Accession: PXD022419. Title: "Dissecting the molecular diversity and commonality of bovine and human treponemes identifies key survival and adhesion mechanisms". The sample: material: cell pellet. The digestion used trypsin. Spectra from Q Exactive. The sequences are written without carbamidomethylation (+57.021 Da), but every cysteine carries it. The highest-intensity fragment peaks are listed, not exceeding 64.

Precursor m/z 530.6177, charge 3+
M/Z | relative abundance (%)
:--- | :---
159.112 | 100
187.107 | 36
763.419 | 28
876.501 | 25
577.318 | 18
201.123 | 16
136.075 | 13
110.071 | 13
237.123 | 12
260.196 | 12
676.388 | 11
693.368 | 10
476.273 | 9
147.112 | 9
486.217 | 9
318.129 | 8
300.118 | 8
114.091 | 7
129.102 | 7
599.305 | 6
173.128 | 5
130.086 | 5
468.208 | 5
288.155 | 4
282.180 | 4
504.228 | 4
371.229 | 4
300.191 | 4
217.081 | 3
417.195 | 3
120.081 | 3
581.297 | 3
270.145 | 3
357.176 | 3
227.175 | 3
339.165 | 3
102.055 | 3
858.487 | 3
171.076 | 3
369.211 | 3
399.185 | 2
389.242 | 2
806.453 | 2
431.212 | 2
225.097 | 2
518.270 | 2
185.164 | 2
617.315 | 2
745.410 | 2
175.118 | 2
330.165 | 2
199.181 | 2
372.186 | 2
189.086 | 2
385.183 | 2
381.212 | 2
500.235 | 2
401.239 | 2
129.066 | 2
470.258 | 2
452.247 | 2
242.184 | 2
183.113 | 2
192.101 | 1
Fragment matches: 136.075 = imm. Y, 693.368 = y(6), 599.305 = b(6), 581.297 = b(6)-H2O, 806.453 = y(7), 175.118 = y(1), 372.186 = b(4)
Proposed peptide: ATQAVQNAIGYNALR
Confidence in the match: 0.75
Measured neutral mass: 1588.831 Da